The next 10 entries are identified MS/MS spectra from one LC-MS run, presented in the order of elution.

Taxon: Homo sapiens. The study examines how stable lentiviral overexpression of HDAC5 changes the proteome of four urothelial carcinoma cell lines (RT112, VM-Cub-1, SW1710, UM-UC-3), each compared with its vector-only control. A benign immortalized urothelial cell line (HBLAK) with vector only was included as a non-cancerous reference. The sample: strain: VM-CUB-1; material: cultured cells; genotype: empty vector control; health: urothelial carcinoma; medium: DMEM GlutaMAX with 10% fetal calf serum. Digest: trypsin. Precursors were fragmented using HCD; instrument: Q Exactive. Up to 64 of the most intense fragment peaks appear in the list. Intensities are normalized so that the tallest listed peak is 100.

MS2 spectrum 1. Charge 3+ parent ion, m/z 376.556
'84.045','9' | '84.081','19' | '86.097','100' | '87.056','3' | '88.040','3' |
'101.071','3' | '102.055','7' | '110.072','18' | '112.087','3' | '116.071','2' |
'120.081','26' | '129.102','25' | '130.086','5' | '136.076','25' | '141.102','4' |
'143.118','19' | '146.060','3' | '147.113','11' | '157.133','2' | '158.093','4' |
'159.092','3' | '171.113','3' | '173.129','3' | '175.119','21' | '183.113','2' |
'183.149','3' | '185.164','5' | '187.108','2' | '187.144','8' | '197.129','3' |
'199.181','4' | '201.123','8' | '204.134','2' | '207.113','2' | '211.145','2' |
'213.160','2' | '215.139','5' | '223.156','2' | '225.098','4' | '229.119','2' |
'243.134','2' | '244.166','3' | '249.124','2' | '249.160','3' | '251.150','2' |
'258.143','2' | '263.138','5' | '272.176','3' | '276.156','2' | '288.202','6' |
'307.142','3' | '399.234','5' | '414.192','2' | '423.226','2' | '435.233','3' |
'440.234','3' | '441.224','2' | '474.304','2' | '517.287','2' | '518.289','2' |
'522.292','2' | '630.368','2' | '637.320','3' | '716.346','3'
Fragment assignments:
* 175.119 = y1
* 288.202 = y2
* 630.368 = y5
* 399.234 = b3
* 158.093 = y1-17
* 84.045 = imm. E-18
* 86.097 = imm. L/I
* 87.056 = imm. N
* 102.055 = imm. E
* 112.087 = imm. R-17
Hits:
  RIEVNVELR (prob. 0.98)
Calculated monoisotopic mass: 1126.6459 Da | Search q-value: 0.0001 | Protein's organism: Homo sapiens | Order taken from the database: R1-E3, N5-E7

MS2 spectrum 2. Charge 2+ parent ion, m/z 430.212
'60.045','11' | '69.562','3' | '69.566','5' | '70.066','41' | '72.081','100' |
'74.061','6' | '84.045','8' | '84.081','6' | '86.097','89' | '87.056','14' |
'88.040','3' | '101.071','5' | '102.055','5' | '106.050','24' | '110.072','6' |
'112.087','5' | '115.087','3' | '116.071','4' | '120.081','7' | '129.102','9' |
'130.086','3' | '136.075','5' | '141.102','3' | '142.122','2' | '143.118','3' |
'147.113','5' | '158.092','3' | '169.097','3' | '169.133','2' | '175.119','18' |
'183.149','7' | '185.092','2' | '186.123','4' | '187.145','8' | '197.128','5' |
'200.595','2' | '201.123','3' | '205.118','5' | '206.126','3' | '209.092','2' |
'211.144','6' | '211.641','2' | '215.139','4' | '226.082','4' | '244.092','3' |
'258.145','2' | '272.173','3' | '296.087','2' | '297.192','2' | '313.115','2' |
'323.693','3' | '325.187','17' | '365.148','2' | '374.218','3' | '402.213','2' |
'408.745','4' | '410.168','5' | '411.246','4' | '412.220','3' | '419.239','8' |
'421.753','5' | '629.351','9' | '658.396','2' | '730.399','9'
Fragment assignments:
* 106.050 = y1
* 205.118 = y2
* 244.092 = b2
* 88.040 = y1-18
* 226.082 = b2-18
* 313.115 = b3-18
* 410.168 = b4-18
* 102.055 = a1
* 183.149 = internal-PL-28
* 185.092 = internal-SP
* 211.144 = internal-PL
* 325.187 = internal-PLN
* 412.220 = internal-NSPL
* 60.045 = imm. S
* 70.066 = imm. P
* 72.081 = imm. V
* 84.045 = imm. E-18
* 86.097 = imm. L/I
* 87.056 = imm. N
Hits:
  ENSPLNVS (prob. 0.85)
Calculated monoisotopic mass: 858.4083 Da | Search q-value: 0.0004 | Protein's organism: Homo sapiens | Order taken from the database: E1-N2, S3-N6

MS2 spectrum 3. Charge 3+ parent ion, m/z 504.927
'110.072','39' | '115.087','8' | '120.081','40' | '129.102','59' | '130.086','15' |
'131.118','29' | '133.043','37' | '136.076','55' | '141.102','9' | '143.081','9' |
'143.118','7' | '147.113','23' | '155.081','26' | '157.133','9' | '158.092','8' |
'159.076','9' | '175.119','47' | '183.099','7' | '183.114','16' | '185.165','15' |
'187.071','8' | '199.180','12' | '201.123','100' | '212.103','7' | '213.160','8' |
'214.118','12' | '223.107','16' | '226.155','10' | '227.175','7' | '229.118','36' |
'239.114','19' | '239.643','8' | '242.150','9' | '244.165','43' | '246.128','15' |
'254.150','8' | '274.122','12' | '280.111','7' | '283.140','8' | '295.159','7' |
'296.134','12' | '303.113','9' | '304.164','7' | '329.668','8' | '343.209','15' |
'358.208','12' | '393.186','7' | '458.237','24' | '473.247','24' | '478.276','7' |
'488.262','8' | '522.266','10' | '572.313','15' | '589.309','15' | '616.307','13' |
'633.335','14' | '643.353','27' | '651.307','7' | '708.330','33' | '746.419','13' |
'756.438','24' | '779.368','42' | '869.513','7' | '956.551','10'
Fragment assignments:
* 147.113 = y1
* 244.165 = y2
* 358.208 = y3
* 633.335 = y5
* 746.419 = y6
* 239.114 = b2
* 296.134 = b3
* 393.186 = b4
* 304.164 = b6^2
* 129.102 = y1-18
* 130.086 = y1-17
* 226.155 = y2-18
* 616.307 = y5-17
* 488.262 = b5-18
* 589.309 = b6-18
* 295.159 = b6-18^2
* 110.072 = imm. H
* 120.081 = imm. F
* 133.043 = imm. C(cam)
Hits:
  HTGPITC(cam)LQFNPK (prob. 0.99)
Calculated monoisotopic mass: 1511.7555 Da | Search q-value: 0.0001 | Protein's organism: Homo sapiens | Order taken from the database: H1-T2, I5-T6, Q9-F10

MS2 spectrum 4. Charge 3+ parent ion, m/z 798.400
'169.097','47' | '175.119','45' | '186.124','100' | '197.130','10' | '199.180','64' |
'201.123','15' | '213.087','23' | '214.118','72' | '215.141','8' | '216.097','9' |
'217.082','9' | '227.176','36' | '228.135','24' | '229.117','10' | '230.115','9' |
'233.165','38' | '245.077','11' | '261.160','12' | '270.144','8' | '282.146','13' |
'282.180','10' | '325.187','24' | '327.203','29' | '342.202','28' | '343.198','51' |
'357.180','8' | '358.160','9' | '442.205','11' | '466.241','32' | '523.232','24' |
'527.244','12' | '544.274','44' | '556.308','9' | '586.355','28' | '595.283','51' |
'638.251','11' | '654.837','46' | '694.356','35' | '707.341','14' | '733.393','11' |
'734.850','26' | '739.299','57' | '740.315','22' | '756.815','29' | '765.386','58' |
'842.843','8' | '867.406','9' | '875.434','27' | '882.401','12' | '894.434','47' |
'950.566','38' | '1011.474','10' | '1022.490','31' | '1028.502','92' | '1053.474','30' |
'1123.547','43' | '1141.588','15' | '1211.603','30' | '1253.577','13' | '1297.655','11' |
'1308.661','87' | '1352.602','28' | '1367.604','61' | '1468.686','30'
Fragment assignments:
* 1211.603 = y10
* 1308.661 = y11
* 654.837 = y11^2
* 1468.686 = y12
* 734.850 = y12^2
* 875.434 = y15^2
* 214.118 = b2
* 327.203 = b3
* 186.124 = a2
* 270.144 = internal-TPA
* 282.180 = internal-PAI
Hits:
  NVLSETPAIC(cam)PPQNTENQRPK (prob. 0.90)
Calculated monoisotopic mass: 2392.1805 Da | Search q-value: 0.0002 | Protein's organism: Homo sapiens | Order taken from the database: N1-V2, S4-T6, P7-I9, P12-K21

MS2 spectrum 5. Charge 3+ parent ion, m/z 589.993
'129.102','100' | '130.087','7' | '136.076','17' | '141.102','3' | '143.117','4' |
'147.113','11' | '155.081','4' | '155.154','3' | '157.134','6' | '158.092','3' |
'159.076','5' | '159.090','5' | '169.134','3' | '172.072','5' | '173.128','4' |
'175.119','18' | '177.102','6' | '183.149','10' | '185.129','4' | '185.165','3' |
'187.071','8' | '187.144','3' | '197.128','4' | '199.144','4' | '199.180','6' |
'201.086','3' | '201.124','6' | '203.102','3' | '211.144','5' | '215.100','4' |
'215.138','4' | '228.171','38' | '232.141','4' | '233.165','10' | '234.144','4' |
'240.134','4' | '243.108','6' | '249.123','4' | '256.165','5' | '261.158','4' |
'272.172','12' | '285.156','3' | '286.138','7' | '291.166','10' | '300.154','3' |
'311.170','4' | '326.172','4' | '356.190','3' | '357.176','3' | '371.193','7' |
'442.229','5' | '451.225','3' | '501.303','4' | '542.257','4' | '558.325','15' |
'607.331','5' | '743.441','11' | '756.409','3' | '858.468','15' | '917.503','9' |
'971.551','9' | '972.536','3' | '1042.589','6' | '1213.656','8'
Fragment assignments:
* 175.119 = y1
* 743.441 = y7
* 371.193 = b3
* 442.229 = b4
* 158.092 = y1-17
* 215.138 = a2
Hits:
  ELQAPATVQSLGLLGDR (prob. 0.90)
Calculated monoisotopic mass: 1766.9527 Da | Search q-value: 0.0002 | Protein's organism: Homo sapiens | Order taken from the database: E1-Q3, P5-S10, L11-D16

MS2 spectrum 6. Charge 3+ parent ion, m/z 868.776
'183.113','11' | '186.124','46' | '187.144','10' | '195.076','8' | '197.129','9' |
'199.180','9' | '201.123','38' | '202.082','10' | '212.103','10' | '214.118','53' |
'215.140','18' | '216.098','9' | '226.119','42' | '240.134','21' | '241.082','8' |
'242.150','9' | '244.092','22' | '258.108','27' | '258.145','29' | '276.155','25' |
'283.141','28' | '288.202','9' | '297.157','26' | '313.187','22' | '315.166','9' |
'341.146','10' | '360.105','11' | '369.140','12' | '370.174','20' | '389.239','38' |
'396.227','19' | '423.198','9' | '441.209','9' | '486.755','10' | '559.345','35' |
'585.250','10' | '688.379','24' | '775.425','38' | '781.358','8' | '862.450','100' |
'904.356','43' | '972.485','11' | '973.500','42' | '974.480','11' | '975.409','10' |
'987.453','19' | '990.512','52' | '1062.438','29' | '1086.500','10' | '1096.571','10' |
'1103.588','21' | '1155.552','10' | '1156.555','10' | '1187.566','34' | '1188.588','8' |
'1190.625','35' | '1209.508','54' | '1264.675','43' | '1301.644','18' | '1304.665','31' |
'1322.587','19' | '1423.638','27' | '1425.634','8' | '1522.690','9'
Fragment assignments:
* 276.155 = y2
* 389.239 = y3
* 559.345 = y5
* 688.379 = y6
* 775.425 = y7
* 862.450 = y8
* 990.512 = y9
* 1103.588 = y10
* 1190.625 = y11
* 1304.665 = y12
* 201.123 = b2
* 258.145 = b3
* 1187.566 = b11
* 972.485 = y9-18
* 486.755 = y9-18^2
* 183.113 = b2-18
* 240.134 = b3-18
* 202.082 = internal-NS
* 216.098 = internal-QS
* 226.119 = internal-PQ
* 242.150 = internal-LQ
* 244.092 = internal-NE
* 283.141 = internal-GPQ
* 297.157 = internal-PQA
* 315.166 = internal-INS
* 370.174 = internal-SGPQ
Hits:
  LSGPQAFDKNEINSLQSSEGLLEK (prob. 0.99)
Calculated monoisotopic mass: 2603.3079 Da | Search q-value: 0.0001 | Protein's organism: Homo sapiens | Order taken from the database: L1-S2, P4-E11, G20-L21, E23-K24

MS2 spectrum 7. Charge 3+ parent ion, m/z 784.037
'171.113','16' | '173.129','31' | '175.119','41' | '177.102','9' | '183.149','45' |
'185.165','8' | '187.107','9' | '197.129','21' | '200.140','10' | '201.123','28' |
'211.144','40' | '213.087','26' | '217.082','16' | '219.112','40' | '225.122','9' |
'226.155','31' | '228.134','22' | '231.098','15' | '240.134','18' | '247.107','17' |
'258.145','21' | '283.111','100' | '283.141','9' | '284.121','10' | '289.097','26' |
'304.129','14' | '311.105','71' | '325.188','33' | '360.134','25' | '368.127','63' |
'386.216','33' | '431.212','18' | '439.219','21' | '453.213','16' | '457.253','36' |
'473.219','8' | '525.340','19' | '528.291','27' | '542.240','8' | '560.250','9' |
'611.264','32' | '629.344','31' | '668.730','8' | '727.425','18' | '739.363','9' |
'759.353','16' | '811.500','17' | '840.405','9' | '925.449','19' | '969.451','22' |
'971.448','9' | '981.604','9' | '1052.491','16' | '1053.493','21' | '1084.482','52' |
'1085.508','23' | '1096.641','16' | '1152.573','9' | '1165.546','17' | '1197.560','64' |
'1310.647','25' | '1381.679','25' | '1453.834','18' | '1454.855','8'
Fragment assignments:
* 439.219 = y3
* 611.264 = y5
* 739.363 = y6
* 840.405 = y7
* 969.451 = y8
* 1084.482 = y9
* 1197.560 = y10
* 1310.647 = y11
* 1381.679 = y12
* 311.105 = b2
* 368.127 = b3
* 258.145 = y2-18
* 247.107 = b2-64
* 304.129 = b3-64
* 283.111 = a2
* 360.134 = internal-C(cam)QA
* 473.219 = internal-LC(cam)QA
Hits:
  M(ox)YGISLC(cam)QAILDETKGDYEK (prob. 0.99)
Calculated monoisotopic mass: 2349.0869 Da | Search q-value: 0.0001 | Protein's organism: Homo sapiens | Order taken from the database: M1-Y2, I4-Q8, G16-D17, Y18-K20

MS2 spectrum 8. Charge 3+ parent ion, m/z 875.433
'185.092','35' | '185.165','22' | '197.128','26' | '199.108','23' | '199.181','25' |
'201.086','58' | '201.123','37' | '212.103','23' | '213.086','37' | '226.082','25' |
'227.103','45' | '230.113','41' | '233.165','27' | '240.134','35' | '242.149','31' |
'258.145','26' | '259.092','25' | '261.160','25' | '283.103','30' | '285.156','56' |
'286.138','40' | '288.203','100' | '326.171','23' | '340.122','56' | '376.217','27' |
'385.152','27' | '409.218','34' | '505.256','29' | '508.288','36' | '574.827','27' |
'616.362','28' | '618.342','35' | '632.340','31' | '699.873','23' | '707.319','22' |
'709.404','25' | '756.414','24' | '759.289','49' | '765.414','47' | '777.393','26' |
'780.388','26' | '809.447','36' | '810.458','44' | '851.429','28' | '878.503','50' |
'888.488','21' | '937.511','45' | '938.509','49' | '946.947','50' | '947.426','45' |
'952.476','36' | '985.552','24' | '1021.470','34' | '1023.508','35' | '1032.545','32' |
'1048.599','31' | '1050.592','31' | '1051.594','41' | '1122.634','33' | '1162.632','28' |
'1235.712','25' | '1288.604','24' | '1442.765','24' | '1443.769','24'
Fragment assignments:
* 288.203 = y2
* 326.171 = y5^2
* 780.388 = y6
* 851.429 = y7
* 952.476 = y8
* 1023.508 = y9
* 946.947 = y17^2
* 286.138 = b3
* 258.145 = a3
Hits:
  ADVVFLSPPWGGPDYATAETFDIR (prob. 0.90)
Calculated monoisotopic mass: 2623.2595 Da | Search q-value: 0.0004 | Protein's organism: Homo sapiens | Order taken from the database: A1-V3, V4-S7, P8-Y15, T20-D22, I23-R24

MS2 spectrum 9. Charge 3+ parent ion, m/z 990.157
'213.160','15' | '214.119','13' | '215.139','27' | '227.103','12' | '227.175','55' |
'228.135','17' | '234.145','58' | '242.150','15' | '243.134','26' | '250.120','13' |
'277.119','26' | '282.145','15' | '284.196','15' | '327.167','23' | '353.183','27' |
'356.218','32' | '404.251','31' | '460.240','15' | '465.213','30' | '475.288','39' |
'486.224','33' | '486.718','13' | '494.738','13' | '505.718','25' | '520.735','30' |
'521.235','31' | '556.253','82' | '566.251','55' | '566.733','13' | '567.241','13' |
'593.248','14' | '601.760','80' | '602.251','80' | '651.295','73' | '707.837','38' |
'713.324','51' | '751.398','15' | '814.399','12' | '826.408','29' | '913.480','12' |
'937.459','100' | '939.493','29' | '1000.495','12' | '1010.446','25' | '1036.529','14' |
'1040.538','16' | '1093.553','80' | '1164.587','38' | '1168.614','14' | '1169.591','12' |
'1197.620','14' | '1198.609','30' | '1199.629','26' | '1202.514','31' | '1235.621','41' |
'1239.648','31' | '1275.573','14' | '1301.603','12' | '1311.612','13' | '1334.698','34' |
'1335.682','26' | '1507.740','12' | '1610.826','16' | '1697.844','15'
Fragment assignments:
* 234.145 = y2
* 465.213 = y4
* 566.251 = y5
* 713.324 = y6
* 826.408 = y7
* 939.493 = y8
* 1040.538 = y9
* 1168.614 = y10
* 1239.648 = y11
* 1036.529 = y19^2
Hits:
  MKFDVFEDFISPTTAAQTLLFTAC(cam)SK (prob. 0.90)
Calculated monoisotopic mass: 2967.4398 Da | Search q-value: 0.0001 | Protein's organism: Homo sapiens | Order taken from the database: M1-E7, D8-A15, A23-C24, S25-K26

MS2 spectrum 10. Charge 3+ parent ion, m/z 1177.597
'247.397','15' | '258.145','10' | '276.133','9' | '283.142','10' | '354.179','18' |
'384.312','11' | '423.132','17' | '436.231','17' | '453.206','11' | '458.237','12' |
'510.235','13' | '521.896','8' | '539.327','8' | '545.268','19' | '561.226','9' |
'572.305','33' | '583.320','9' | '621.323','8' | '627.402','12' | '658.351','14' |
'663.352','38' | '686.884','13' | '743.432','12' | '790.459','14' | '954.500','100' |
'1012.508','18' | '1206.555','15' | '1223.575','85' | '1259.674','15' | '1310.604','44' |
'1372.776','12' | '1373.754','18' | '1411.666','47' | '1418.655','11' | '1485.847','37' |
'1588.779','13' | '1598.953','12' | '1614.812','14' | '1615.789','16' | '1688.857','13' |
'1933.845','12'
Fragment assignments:
* 436.231 = y3
* 663.352 = y5
* 1223.575 = y10
* 1310.604 = y11
* 1411.666 = y12
* 627.402 = b5
* 790.459 = b6
* 1259.674 = b11
* 1372.776 = b12
* 686.884 = b12^2
* 1485.847 = b13
* 743.432 = b13^2
* 1598.953 = b14
* 1206.555 = y10-17
* 572.305 = b10-17^2
* 258.145 = internal-ASV
* 423.132 = internal-C(cam)FD
Hits:
  LRPLFYPDASVLLLC(cam)FDVTSPNSFDNIFNR (prob. 0.90)
Calculated monoisotopic mass: 3529.7704 Da | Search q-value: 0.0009 | Protein's organism: Homo sapiens | Order taken from the database: L1-F5, P7-V11, C15-V18, P21-D25, N26-I27, F28-R30